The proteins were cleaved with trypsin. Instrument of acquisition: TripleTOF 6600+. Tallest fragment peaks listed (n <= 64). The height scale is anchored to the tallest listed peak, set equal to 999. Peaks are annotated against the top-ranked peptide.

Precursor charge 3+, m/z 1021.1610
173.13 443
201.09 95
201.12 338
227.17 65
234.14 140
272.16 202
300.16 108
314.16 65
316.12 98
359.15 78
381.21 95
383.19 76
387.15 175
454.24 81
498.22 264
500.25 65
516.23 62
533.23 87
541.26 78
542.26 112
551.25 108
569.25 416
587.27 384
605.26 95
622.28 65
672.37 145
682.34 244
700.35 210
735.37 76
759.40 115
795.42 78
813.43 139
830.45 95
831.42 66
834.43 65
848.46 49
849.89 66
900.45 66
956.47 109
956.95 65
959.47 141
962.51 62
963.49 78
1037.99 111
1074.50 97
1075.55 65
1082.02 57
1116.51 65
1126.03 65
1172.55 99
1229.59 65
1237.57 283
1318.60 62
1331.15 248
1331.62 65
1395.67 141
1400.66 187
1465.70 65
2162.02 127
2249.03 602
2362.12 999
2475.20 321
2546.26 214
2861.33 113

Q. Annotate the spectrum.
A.
y2 +SK	234.14
y3 +F	381.21
y5 +KY	672.37
y6 +S	759.40
y7 +A	830.45
y8 +E	959.47
y9 +D	1074.50
y10 +Y	1237.57
y11 +Y	1400.66
y14^2+ +AVQ	849.89
y16^2+ +NV	956.47
y17^2+ +Y	1037.99
y18 +S	2162.02
y19 +S	2249.03
y20 +L	2362.12
y21 +I	2475.20
y22 +A	2546.26
y23^2+ +D	1331.15
y24^2+ +E	1395.67
y25 +A	2861.33
b2 +SL	201.12
b3 +A	272.16
b5 +ED	516.23
b6 +A	587.27
b7 +I	700.35
b8 +L	813.43
y19-NH3^2+	1116.51
y20-H2O^2+	1172.55
y21-NH3^2+	1229.59
b4-H2O	383.19
b5-H2O	498.22
b6-H2O	569.25
b7-H2O	682.34
b8-H2O	795.42
a2	173.13
int(AE)	201.09
int(IL)	227.17
int(DAI)	300.16
int(AEDA)	387.15

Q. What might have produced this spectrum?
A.
1. SLAEDAILSSYNVAVQYYDEASKYFSK, 99%

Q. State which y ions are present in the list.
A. y2, y3, y5, y6, y7, y8, y9, y10, y11, y14, y16, y17, y18, y19, y20, y21, y22, y23, y24 and y25.

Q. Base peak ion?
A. At m/z 2362.12: y20, corresponding to the last 20 residues (LSSYNVAVQYYDEASKYFSK), charge 1+.

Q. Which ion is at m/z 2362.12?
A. The m/z 2362.12 peak is y20, meaning the last 20 residues (LSSYNVAVQYYDEASKYFSK), charge 1+.

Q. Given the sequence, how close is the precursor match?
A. Expected m/z 1021.1607; deviation +0.2 ppm.